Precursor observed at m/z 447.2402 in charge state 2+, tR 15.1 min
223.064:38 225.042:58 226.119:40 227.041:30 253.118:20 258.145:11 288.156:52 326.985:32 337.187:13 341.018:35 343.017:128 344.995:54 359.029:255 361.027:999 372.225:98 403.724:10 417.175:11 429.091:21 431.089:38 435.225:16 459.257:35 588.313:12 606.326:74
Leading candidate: SK[Lactyl]FSPQK
Assignment confidence: good
Mods: lactylation on K2
Calculated mass: 892.4654 Da
Error: +0.5 ppm
Share of listed intensity explained: 16%
Cleavages seen: 4 of 6
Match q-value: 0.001
From protein: E3 ubiquitin-protein ligase RAD18 (RAD18, Q9NS91)
Taxon: Homo sapiens
Fragment assignments: 253.118 b4-NH3++ | 258.145 y2-NH3 | 288.156 b2 | 372.225 y3 | 403.724 y6++ | 435.225 b3 | 459.257 y4 | 588.313 y5-H2O | 606.326 y5

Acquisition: This sample is of Homo sapiens origin. HepG2 cell lysates were digested in solution with trypsin. Peptides were enriched with pan anti-Kla or pan anti-Kac antibody beads in NETN buffer, eluted with 0.1% TFA, and analysed label-free on a Q Exactive HF. Experimental condition: strain: HepG2; material: cells; health: hepatoblastoma; genotype: SIRT1 knockout; extract: lysine lactylation peptide enrichment (pan anti-Kla). Digestion enzyme: trypsin. Note that the data were acquired on Q Exactive HF with HCD fragmentation.